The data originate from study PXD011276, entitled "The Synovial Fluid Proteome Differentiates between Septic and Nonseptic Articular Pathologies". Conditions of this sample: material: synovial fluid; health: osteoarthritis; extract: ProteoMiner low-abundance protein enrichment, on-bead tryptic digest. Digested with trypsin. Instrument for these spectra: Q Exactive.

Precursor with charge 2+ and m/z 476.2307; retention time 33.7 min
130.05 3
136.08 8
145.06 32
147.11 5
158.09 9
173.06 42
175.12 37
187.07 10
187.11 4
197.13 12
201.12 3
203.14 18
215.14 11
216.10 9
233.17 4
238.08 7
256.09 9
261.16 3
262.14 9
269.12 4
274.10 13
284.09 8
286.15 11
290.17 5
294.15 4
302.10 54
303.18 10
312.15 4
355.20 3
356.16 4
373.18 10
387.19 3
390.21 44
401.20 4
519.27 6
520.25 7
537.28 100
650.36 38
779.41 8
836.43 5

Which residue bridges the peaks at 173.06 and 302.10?
The spacing comes out at 129.04. That corresponds to glutamate (E), residue mass 129.04.

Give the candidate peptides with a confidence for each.
N[Deamidated]GEIFSQR (confidence 0.99)

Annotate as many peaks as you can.
175.12 (y1), 303.18 (y2), 390.21 (y3), 537.28 (y4), 650.36 (y5), 779.41 (y6), 836.43 (y7), 173.06 (b2), 302.10 (b3), 158.09 (y1-NH3), 286.15 (y2-NH3), 373.18 (y3-NH3), 519.27 (y4-H2O), 520.25 (y4-NH3), 284.09 (b3-H2O), 145.06 (a2), 274.10 (a3), 187.07 (internal GE), 216.10 (internal SQ), 233.17 (internal IF-CO), 261.16 (internal IF)